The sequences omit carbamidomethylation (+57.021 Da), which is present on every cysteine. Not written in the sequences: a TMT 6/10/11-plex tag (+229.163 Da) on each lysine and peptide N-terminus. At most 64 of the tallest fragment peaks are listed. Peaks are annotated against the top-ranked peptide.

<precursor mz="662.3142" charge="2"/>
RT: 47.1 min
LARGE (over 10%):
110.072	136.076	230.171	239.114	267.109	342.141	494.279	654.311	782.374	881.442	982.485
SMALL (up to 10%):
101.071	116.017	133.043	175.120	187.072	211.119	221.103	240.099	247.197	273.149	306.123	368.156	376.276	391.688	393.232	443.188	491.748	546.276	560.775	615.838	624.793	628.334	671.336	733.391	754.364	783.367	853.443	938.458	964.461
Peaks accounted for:
342.14: y3 +HEG
443.19: y4 +T
393.23: b1 +Y
494.28: b2 +T
654.31: b3 +C
782.37: b4 +Q
881.44: b5 +V
982.49: b6 +T
624.79: b8^2 +HE
187.07: y2-H2O
964.46: b6-H2O
853.44: a5
211.12: internal TH-CO
221.10: internal TH-H2O
239.11: internal TH
267.11: internal HE
368.16: internal THE
101.07: immonium Q
110.07: immonium H
133.04: immonium C(cam)
136.08: immonium Y
230.17: whole tag
Peptide candidates:
  YTCQVTHEG | 0.99
PTMs: only the fixed ones
Chemical formula: C53[13C]4H87N14[15N]O19S
Calculated mass: 1322.6128 Da
Error: +0.8 ppm
Intensity explained: 83%
Cleavages seen: 7 of 8
Stretches of unproven order: H7-E8

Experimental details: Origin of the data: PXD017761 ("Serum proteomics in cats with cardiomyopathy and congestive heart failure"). The sample originates from Felis catus. Sample conditions: material: serum. Enzyme used for proteolysis: trypsin. Instrument used: Q Exactive.